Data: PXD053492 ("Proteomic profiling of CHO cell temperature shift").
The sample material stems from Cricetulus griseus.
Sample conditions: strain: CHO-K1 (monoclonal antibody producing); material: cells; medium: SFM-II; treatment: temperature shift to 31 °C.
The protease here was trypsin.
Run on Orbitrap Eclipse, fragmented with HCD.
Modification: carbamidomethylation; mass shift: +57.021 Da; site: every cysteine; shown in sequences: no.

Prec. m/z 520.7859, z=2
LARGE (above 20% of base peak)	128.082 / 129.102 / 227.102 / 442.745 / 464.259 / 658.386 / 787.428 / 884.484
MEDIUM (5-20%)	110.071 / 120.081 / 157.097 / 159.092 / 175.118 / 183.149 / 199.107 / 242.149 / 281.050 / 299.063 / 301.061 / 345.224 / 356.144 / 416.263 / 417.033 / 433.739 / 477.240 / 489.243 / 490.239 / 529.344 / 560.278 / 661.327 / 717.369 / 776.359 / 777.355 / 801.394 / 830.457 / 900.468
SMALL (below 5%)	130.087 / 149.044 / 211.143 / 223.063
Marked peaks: 175.118 -> y1, 345.224 -> y3, 416.263 -> y4, 529.344 -> y5, 658.386 -> y6, 787.428 -> y7, 884.484 -> y8, 442.745 -> y8^2, 157.097 -> b2, 433.739 -> y8-H2O^2, 129.102 -> a2, 199.107 -> int(PE-CO), 227.102 -> int(PE), 242.149 -> int(LAG), 356.144 -> int(PEE)
Plausible peptides:
1. GVPEELAGLR	very high, 99%
Modified residues: none
Molecular formula: C45H77N13O15
Intensity explained: 62%
Neutral mass: 1039.557 Da